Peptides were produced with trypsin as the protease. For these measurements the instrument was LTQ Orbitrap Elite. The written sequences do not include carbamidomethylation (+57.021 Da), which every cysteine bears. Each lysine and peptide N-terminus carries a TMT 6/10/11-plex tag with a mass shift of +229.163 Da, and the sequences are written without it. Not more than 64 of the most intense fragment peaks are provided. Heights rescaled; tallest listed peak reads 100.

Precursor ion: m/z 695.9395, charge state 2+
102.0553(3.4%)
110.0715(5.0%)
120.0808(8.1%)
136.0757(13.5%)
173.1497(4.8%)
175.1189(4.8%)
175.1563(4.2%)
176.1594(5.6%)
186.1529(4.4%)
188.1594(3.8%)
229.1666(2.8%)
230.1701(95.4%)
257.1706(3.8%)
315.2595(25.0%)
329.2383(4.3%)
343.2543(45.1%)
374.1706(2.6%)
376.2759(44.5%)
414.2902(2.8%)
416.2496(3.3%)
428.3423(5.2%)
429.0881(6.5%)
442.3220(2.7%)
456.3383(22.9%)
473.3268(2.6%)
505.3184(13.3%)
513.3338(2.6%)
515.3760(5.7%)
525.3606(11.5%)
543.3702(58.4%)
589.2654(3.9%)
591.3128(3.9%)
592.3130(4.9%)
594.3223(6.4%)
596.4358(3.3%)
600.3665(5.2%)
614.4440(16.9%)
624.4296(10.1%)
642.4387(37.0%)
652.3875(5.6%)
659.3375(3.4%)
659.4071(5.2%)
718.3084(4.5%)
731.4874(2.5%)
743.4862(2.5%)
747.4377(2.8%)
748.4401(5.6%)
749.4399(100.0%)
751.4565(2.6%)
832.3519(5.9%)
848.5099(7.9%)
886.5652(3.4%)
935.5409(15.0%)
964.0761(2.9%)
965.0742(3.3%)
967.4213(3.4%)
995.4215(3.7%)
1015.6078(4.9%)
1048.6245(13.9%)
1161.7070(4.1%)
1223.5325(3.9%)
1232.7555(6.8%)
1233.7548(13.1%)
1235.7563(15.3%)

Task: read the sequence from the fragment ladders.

Neutral mass 1389.864 Da (precursor m/z 695.9395, 2+).

y fragments, read from the C-terminus, starting with one water and one proton (19.018):
y1 376.2759: +357.2581 = K(+229.16)
y2 505.3184: +129.0425 = E
y3 652.3875: +147.0691 = F
y4 749.4399: +97.0524 = P
y5 848.5099: +99.0700 = V
y6 935.5409: +87.0310 = S
y7 1048.6245: +113.0836 = L/I
Final y -> MH+: 342.25 = L/I with the terminal +229.16

For the b series, read from the N-terminus and start from a proton (1.007):
b1 343.2543: +342.2470 = L/I with the terminal +229.16
b2 456.3383: +113.0840 = L/I
b3 543.3702: +87.0319 = S
b4 642.4387: +99.0685 = V
b6 886.5652: +244.1265 = maybe F + P, or L/I + M; order not shown
b7 1015.6078: +129.0426 = E
What remains between the final b ion and the whole peptide (MH+, less water)? 357.25 = K(+229.16)

The matching sequence is LLSVPFEK, which has a calculated mass of 1389.864 Da. Caveat: nothing in these steps tells L from I.

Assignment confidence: 0.99
Interpreted peaks:
376.2759,y(1) +K
505.3184,y(2) +E
652.3875,y(3) +F
749.4399,y(4) +P
848.5099,y(5) +V
935.5409,y(6) +S
1048.6245,y(7) +L
343.2543,b(1) +L
456.3383,b(2) +L
543.3702,b(3) +S
642.4387,b(4) +V
886.5652,b(6) +PF
1015.6078,b(7) +E
525.3606,b(3)-H2O
624.4296,b(4)-H2O
315.2595,a(1)
428.3423,a(2)
515.3760,a(3)
614.4440,a(4)
374.1706,PFE internal
102.0553,imm. E
120.0808,imm. F
230.1701,cleaved tag